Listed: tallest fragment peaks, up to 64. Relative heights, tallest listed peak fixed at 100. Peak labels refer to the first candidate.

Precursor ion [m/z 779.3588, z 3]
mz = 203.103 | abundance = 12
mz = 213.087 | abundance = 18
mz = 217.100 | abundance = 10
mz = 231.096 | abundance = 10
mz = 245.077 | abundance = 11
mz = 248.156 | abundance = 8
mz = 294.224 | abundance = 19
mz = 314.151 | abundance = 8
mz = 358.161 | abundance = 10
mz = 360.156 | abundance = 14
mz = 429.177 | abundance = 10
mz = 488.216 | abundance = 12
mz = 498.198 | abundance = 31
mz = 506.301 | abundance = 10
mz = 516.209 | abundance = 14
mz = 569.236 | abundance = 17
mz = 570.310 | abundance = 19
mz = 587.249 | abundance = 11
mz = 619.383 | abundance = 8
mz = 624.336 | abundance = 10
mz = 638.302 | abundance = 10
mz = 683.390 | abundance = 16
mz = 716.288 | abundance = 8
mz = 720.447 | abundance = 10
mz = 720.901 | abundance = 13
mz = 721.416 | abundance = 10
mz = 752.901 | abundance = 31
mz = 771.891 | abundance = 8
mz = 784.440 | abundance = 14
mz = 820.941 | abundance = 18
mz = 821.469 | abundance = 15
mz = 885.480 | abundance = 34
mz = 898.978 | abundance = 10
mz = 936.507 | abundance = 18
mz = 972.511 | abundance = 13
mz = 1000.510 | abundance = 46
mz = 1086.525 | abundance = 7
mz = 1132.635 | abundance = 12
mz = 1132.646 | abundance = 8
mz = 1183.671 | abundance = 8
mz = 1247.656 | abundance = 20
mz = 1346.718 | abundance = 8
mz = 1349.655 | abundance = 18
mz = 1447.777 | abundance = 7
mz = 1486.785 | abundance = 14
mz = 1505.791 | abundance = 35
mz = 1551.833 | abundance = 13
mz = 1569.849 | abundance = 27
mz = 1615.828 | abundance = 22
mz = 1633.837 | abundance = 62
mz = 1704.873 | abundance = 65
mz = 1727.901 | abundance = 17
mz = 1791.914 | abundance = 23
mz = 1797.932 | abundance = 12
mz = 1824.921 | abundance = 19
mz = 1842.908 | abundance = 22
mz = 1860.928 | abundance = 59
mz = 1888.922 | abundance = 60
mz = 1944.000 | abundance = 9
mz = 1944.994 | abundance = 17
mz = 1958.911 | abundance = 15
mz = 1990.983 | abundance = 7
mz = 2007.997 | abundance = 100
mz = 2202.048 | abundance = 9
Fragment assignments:
294.224  y(2) +LR(+6)
570.310  y(4) +M(ox)E
683.390  y(5) +I
784.440  y(6) +T
885.480  y(7) +T
1000.510  y(8) +D
1132.635  y(9) +K(+4)
1247.656  y(10) +D
624.336  y(10) 2+
1346.718  y(11) +V
1447.777  y(12) +T
752.901  y(13) 2+ +G
1633.837  y(14) +E
1704.873  y(15) +A
1958.911  y(17) +SS(ph)
231.096  b(2) +ET
506.301  y(4)-CH4SO
936.507  y(8)-CH4SO
1486.785  y(13)-H2O
720.901  y(13)-CH4SO 2+
1569.849  y(14)-CH4SO
1615.828  y(14)-H2O
1860.928  y(17)-H3PO4
2007.997  y(18)-H3PO4
213.087  b(2)-H2O
360.156  b(3)-H2O
203.103  a(2)
248.156  DK(+4) internal
Proposed sequence: ETFSS(ph)AEGTVDK(+4)DTTIM(ox)ELR(+6)
ID confidence: weak, 50%
Could also be: ETFS(ph)SAEGTVDK(+4)DTTIM(ox)ELR(+6) (weak, 45%)
The fragments leave the site open.
From protein: Transcriptional regulator ATRX (ATRX, P46100)
Residues: 886-905
Observed mass: 2335.055 Da

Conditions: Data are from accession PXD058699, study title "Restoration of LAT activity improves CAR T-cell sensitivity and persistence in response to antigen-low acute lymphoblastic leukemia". Sample source (organism): Homo sapiens. Digested with trypsin. The mass spectrometer was Q Exactive HF-X. These are deconvoluted peaks, so an ion of higher charge, the precursor included, can appear at its 1+ m/z.